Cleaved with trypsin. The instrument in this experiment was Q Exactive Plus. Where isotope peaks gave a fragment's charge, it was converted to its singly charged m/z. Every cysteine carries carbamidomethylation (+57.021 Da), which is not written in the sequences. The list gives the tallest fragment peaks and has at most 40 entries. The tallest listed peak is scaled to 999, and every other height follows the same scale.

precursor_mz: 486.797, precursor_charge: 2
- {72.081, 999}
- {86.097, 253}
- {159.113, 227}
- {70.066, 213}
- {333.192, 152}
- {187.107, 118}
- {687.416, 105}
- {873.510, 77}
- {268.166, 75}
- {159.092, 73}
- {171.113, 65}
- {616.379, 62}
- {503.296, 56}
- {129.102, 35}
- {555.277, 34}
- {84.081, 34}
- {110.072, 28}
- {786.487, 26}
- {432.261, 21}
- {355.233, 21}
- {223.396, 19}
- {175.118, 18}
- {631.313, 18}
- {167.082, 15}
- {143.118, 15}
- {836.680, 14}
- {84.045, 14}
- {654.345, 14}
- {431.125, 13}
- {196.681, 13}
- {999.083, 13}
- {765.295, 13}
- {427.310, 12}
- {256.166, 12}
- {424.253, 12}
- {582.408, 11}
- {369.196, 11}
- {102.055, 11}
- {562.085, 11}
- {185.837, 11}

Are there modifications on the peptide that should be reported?
The answer is no.

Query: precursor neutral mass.
Result 971.579 Da; calc: (m/z − 1.00728) × 2.

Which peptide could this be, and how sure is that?
VSVAIAVWK - 99%

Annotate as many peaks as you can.
Imm-V	72.081
Imm-K-17	84.081
Imm-L/I	86.097
y1-18	129.102
internal-VA-28	143.118
Imm-W	159.092
a2	159.113
internal-VA	171.113
b2	187.107
internal-AIA	256.166
b3-18	268.166
y2	333.192
internal-VAIA	355.233
y3	432.261
y4	503.296
y5	616.379
y6	687.416
y7	786.487
y8	873.510

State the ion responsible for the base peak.
It is Imm-V at m/z 72.081: the immonium ion of valine.

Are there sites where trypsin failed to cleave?
None were missed.